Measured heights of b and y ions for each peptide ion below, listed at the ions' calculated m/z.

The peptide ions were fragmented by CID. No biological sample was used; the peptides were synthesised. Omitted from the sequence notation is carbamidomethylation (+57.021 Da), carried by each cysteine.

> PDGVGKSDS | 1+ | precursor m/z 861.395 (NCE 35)
270.108 20 (b3)
369.177 60 (b4)
426.198 50 (b5)
436.204 50 (y4)
493.225 160 (y5)
554.293 270 (b6)
592.294 60 (y6)
641.325 90 (b7)
649.315 490 (y7)
756.352 1000 (b8)
764.342 50 (y8)

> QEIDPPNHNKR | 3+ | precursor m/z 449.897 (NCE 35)
431.736 1000 (y7++)
486.219 120 (b4)
489.249 110 (y8++)
545.791 50 (y9++)

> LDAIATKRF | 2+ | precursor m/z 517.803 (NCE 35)
229.118 180 (b2)
300.155 330 (b3)
311.687 90 (y5++)
322.187 60 (y2)
368.229 130 (y6++)
403.748 1000 (y7++)
413.239 50 (b4)
435.264 140 (b8++)
450.282 90 (y3)
461.261 240 (y8++)
484.277 20 (b5)
551.330 270 (y4)
622.367 810 (y5)
735.451 130 (y6)
806.488 100 (y7)
921.515 20 (y8)

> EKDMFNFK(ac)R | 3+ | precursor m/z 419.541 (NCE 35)
129.576 50 (b2++)
173.116 20 (y2++)
175.119 70 (y1)
187.090 10 (b3++)
246.650 240 (y3++)
258.145 10 (b2)
303.672 1000 (y4++)
326.144 30 (b5++)
345.224 620 (y2)
373.172 30 (b3)
377.206 110 (y5++)
383.165 70 (b6++)
442.726 20 (y6++)
456.700 20 (b7++)
492.293 830 (y3)
500.239 20 (y7++)
504.212 20 (b4)
541.752 10 (b8++)
564.287 40 (y8++)
606.336 440 (y4)
651.281 30 (b5)
753.404 20 (y5)
765.324 10 (b6)